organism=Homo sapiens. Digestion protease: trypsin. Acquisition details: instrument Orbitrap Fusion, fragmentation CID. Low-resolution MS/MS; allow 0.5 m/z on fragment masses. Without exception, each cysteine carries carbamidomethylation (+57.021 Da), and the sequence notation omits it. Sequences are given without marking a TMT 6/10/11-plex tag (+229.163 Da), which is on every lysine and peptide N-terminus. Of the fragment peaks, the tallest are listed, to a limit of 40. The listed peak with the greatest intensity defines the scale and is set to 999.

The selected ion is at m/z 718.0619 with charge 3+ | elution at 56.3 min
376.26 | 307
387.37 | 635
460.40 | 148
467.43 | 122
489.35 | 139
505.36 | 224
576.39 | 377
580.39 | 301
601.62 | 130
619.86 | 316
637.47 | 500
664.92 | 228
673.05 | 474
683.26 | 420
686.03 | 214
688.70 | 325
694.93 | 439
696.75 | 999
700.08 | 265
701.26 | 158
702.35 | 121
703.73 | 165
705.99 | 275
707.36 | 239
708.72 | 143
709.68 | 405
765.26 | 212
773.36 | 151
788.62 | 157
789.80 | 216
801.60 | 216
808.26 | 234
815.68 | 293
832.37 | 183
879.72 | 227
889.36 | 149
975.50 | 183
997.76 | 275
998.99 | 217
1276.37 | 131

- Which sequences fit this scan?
  KADCPENATMSLK [confident]

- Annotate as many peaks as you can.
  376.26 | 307 [y1]
387.37 | 635 [b3^2]
460.40 | 148 [n/a]
467.43 | 122 [b4^2]
489.35 | 139 [y2]
505.36 | 224 [n/a]
576.39 | 377 [y3]
580.39 | 301 [b6^2]
601.62 | 130 [n/a]
619.86 | 316 [n/a]
637.47 | 500 [b7^2]
664.92 | 228 [n/a]
673.05 | 474 [b8^2]
683.26 | 420 [n/a]
686.03 | 214 [n/a]
688.70 | 325 [n/a]
694.93 | 439 [n/a]
696.75 | 999 [n/a]
700.08 | 265 [n/a]
701.26 | 158 [n/a]
702.35 | 121 [n/a]
703.73 | 165 [n/a]
705.99 | 275 [n/a]
707.36 | 239 [y4]
708.72 | 143 [n/a]
709.68 | 405 [n/a]
765.26 | 212 [n/a]
773.36 | 151 [b3]
788.62 | 157 [n/a]
789.80 | 216 [n/a]
801.60 | 216 [n/a]
808.26 | 234 [y5]
815.68 | 293 [n/a]
832.37 | 183 [b11^2]
879.72 | 227 [n/a]
889.36 | 149 [b12^2]
975.50 | 183 [y7-H2O]
997.76 | 275 [n/a]
998.99 | 217 [n/a]
1276.37 | 131 [n/a]

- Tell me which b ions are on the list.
  b3, b4, b6, b7, b8, b11 and b12.

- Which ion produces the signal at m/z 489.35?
  What appears at m/z 489.35 is y2, namely the last 2 residues (LK), charge 1+.

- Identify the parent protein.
  Interferon-stimulated 20 kDa exonuclease-like 2 (ISG20L2, Q9H9L3), residues 292 to 304.